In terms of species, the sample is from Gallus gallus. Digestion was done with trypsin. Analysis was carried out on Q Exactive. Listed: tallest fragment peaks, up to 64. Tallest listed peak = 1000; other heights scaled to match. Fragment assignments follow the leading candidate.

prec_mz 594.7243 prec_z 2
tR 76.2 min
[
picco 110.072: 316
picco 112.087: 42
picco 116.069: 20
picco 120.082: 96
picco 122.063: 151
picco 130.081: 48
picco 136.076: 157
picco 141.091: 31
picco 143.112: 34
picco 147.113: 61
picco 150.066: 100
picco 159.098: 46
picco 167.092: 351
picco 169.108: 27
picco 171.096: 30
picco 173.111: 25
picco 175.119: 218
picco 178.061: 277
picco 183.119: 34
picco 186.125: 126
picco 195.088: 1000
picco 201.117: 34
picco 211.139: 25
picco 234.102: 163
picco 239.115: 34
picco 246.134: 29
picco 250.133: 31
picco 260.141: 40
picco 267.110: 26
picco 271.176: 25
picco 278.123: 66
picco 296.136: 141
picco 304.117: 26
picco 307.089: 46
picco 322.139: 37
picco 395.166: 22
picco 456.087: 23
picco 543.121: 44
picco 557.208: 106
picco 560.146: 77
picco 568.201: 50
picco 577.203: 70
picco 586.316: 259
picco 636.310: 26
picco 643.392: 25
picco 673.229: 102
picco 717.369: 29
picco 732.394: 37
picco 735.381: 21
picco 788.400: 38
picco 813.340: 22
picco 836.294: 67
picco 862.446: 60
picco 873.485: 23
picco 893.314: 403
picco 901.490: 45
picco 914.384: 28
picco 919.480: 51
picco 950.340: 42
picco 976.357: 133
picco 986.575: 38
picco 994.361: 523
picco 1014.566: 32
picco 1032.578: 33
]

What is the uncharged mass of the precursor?
From (m/z − 1.00728) × 2 we get 1187.434 Da.

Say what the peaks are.
b2 = 195.088 | y8 = 994.361 | y7 = 893.314 | a2 = 167.092 | imm. H = 110.072 | y1 = 175.119 | imm. Y = 136.076 | b3 = 296.136 | y8-H2O = 976.357 | y9-H2O++ = 557.208 | y5 = 673.229 | y4 = 560.146 | y6 = 836.294 | b3-H2O = 278.123 | y2-NH3 = 307.089 | y4-NH3 = 543.121 | imm. R-NH3 = 112.087 | internal TGY = 322.139 | internal HT = 239.115 | y3-NH3 = 456.087

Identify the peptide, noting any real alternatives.
1. GHTGYLSC[Methylthio]C[Methylthio]R: 0.99

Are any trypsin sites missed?
The peptide contains none.

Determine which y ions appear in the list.
y1, y4, y5, y6, y7 and y8.

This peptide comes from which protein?
Uncharacterized protein (RCJMB04_8d24, Q5ZL15), residues 141 to 150; the same sequence is also encoded elsewhere (other genes: 3).

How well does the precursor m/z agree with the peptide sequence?
Computed m/z 594.7245, giving -0.3 ppm error.